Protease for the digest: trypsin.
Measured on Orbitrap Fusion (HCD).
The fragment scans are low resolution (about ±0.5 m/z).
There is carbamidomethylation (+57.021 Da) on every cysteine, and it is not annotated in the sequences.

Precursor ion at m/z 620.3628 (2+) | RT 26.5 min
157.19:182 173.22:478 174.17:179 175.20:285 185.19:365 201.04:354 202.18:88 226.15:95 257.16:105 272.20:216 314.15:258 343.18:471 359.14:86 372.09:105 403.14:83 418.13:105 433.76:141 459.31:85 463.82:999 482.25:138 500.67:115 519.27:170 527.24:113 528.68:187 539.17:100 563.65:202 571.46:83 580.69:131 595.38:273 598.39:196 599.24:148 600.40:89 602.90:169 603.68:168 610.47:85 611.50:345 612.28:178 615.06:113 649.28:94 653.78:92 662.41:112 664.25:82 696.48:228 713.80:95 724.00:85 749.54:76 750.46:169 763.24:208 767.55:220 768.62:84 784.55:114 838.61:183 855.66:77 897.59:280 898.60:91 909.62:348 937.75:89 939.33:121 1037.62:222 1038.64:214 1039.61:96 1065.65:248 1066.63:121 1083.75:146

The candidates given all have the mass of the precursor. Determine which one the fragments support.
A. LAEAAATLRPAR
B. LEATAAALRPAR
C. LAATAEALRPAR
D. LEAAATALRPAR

Pick A, LAEAAATLRPAR.

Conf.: confident
What each peak is: 175.20 = y1; 343.18 = y3; 784.55 = y7; 855.66 = y8; 463.82 = y9 2+; 185.19 = b2; 314.15 = b3; 527.24 = b6; 897.59 = b9; 1065.65 = b11; 595.38 = y5-NH3; 696.48 = y6-NH3; 157.19 = a2 or y1-H2O; 1037.62 = y10-H2O or a11; 611.50 = parent-H2O 2+; 898.60 = b9 isotope; 1066.63 = b11 isotope